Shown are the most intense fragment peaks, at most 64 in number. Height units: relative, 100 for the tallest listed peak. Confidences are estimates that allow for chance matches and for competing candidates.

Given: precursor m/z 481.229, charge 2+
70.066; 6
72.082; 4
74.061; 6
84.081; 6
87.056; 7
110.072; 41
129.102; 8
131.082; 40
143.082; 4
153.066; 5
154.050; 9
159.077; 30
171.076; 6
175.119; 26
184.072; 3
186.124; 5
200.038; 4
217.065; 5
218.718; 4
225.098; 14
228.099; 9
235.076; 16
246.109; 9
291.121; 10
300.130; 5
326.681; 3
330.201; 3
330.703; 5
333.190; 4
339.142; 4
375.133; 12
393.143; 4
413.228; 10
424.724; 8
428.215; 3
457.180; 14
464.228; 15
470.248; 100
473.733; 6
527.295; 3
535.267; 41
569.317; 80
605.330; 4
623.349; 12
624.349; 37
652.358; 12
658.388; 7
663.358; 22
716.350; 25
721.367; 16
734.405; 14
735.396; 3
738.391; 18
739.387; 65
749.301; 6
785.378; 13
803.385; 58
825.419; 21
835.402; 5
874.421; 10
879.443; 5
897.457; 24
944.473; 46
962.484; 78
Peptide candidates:
#1 SASM[Oxidation]VGTHR (0.99)
Modified residues: oxidation on M4 | Molecular formula: C37H64N14O14S | Calculated mass: 960.4447 Da | Bonds covered: 7 of 8 | Protein: Transcription factor 12 (TCF12, Q99081) | Location: 462-470
Explained peaks:
- V immonium, 72.082
- T immonium, 74.061
- H immonium, 110.072
- a2, 131.082
- b2, 159.077
- y1, 175.119
- int. SM[Oxidation]-H2O, 217.065
- b3-H2O, 228.099
- int. SM[Oxidation], 235.076
- b3, 246.109
- b4-H2O, 375.133
- b4, 393.143
- y3, 413.228
- b5-CH4SO, 428.215
- y4, 470.248
- y5, 569.317
- y6-CH4SO, 652.358
- y6, 716.350
- y7-CH4SO, 739.387
- y7-H2O, 785.378
- y7, 803.385
- y8, 874.421

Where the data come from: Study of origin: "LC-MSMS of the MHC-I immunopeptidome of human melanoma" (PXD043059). Species sampled: Homo sapiens. The sample: extract: MHC class I immunoprecipitated peptides. Measurement was carried out with no protease digestion. Instrument | orbitrap.